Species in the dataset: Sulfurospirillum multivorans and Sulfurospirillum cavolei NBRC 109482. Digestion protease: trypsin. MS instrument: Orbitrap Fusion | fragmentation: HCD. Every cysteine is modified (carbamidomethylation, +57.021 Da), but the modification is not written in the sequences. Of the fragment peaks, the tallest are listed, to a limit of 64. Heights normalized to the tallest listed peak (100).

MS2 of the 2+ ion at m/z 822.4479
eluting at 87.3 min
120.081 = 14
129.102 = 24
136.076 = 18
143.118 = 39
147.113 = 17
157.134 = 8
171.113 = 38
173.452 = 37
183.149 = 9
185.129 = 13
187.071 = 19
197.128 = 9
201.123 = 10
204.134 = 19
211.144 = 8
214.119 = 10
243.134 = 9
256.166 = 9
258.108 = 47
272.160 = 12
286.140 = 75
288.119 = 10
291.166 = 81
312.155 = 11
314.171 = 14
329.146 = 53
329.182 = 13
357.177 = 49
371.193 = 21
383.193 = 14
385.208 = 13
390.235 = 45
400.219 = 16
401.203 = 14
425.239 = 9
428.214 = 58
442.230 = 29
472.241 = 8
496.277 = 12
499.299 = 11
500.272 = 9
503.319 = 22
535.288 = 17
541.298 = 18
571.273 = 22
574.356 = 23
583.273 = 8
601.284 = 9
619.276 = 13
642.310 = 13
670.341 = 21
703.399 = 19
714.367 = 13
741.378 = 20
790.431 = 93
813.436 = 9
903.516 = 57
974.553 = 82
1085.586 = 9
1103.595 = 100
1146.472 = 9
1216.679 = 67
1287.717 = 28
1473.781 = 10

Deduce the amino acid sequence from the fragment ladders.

With a charge of 2+, the precursor at m/z 822.4479 amounts to 1642.881 Da as a neutral molecule.

y series, reading in from the C-terminus, initial value water plus a proton (19.018):
y1 147.113: +128.095 = K
y2 204.134: +57.021 = G
y3 291.166: +87.032 = S
y4 390.235: +99.069 = V
y5 503.319: +113.084 = L/I
y6 574.356: +71.037 = A
y7 703.399: +129.043 = E
y8 790.431: +87.032 = S
y9 903.516: +113.085 = L/I
y10 974.553: +71.037 = A
y11 1103.595: +129.042 = E
y12 1216.679: +113.084 = L/I
y13 1287.717: +71.038 = A
y? 1473.781: +186.064 = a gap, perhaps W, or A + D, or E + G
Subtracting the last y ion from MH+: 170.11 = a gap, perhaps A + V, or G + L/I

Reading the b ions from the N-terminus, with a proton (1.007) as the start:
b2 171.113: +170.106 = a gap, perhaps A + V, or G + L/I
b3 286.140: +115.027 = D
b4 357.177: +71.037 = A
b5 428.214: +71.037 = A
b6 541.298: +113.084 = L/I
b7 670.341: +129.043 = E
b8 741.378: +71.037 = A

These singly charged ions give only part of the sequence: <gap 170.106>DAALEALSEALVSGK. Read L as L or I.

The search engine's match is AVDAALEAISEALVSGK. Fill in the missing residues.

170.106 Da is AV, whose residues add up to 170.106.
The peptide's calculated mass is 1642.878 Da.

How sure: very strong, 99%
Assigned peaks:
m/z 129.102: y1-H2O
m/z 143.118: a2
m/z 147.113: y1
m/z 157.134: int AL-CO
m/z 171.113: b2
m/z 185.129: int AL
m/z 187.071: int DA
m/z 201.123: int IS
m/z 204.134: y2
m/z 243.134: int LE
m/z 256.166: int AAL
m/z 258.108: int DAA
m/z 272.160: int AIS
m/z 286.140: b3
m/z 288.119: int SEA
m/z 291.166: y3
m/z 314.171: int ALE
m/z 329.182: a4
m/z 357.177: b4
m/z 371.193: int DAAL
m/z 385.208: int AALE
m/z 390.235: y4
m/z 400.219: a5
m/z 401.203: int EAIS
m/z 428.214: b5
m/z 503.319: y5
m/z 541.298: b6
m/z 574.356: y6
m/z 670.341: b7
m/z 703.399: y7
m/z 741.378: b8
m/z 790.431: y8
m/z 813.436: precursor-H2O++
m/z 903.516: y9
m/z 974.553: y10
m/z 1085.586: y11-H2O
m/z 1103.595: y11
m/z 1216.679: y12
m/z 1287.717: y13
m/z 1473.781: y15